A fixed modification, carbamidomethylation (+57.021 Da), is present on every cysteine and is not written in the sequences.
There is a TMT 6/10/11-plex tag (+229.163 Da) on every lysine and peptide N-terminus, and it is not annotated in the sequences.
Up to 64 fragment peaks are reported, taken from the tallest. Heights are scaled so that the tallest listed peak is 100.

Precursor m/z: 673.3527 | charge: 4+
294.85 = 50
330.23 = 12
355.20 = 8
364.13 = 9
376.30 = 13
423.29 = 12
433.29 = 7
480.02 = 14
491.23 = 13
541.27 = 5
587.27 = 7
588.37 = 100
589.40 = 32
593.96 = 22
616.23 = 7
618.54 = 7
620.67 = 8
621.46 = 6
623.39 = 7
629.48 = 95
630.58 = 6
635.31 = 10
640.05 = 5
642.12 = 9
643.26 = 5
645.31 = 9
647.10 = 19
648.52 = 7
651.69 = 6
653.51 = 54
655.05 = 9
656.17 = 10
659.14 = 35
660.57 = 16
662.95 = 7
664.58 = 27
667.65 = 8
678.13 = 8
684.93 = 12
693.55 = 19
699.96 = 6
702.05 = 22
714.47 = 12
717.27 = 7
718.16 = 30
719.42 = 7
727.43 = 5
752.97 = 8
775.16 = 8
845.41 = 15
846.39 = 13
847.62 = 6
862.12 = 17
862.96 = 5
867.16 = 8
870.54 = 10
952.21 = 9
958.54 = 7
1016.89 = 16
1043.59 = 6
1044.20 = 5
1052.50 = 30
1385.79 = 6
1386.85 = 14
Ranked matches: {"TLAQAMLNNAQPEQYEAPDK": "99%"}
Modified residues: only the fixed ones
Elemental formula: C111[13C]8H190N28[15N]2O38S
Calculated monoisotopic mass: 2689.3787 Da
Mass error: +1.1 ppm
Explained intensity: 59%
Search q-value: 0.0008
From protein: Transportin-1 (Tnpo1, Q8BFY9)
Protein positions: 627-646
Order taken from the database: T1-A5, P12-Q14
Ions assigned: 376.30: y1; 491.23: y2; 588.37: y3; 294.85: y3++; 659.14: y4; 330.23: y4++; 653.51: y9++; 717.27: y10++; 752.97: y11++; 867.16: y13++; 714.47: b5; 845.41: b6; 423.29: b6++; 958.54: b7; 593.96: b9++; 629.48: b10++; 1385.79: b11; 693.55: b11++; 870.54: b14++; 952.21: b15++; 1016.89: b16++; 1052.50: b17++; 589.40: y3 isotope

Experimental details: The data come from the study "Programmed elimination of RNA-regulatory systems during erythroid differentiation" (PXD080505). Species in the dataset: Homo sapiens and Mus musculus. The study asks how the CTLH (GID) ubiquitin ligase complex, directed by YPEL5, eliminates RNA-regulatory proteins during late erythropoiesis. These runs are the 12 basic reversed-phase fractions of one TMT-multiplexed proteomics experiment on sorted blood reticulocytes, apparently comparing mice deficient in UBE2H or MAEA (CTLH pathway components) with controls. Sample details: material: sorted blood reticulocytes; method: TMT multiplexed, SPS-MS3 with FAIMS; fraction: BPRP fraction 09. Digest: trypsin. Which fragmentation method? CID. The fragment scans are low resolution (about ±0.5 m/z).